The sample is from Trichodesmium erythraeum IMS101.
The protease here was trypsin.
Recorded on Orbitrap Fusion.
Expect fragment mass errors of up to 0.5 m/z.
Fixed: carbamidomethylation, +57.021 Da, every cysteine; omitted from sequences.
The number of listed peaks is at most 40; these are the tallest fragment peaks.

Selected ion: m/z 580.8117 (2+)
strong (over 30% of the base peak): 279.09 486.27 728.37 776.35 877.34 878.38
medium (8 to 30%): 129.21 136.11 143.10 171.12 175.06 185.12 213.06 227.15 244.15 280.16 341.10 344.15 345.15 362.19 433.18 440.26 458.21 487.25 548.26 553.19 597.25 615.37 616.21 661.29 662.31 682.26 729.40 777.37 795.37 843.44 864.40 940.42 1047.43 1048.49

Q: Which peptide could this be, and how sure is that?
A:
1. LGITDLDASQK (0.99)

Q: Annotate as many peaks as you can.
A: 143.10 [a2], 171.12 [b2], 344.15 [y3-H2O], 345.15 [y3-NH3], 362.19 [y3], 433.18 [y4], 548.26 [y5], 661.29 [y6], 662.31 [y6 13C], 728.37 [b7], 729.40 [b7 13C], 776.35 [y7], 777.37 [y7 13C], 877.34 [y8], 878.38 [y8 13C], 1047.43 [y10]

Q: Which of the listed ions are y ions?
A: y3, y4, y5, y6, y7, y8 and y10.

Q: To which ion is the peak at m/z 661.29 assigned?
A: Assignment for m/z 661.29: y6, i.e. the last 6 residues (LDASQK), charge 1+.

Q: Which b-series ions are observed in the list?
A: b2 and b7.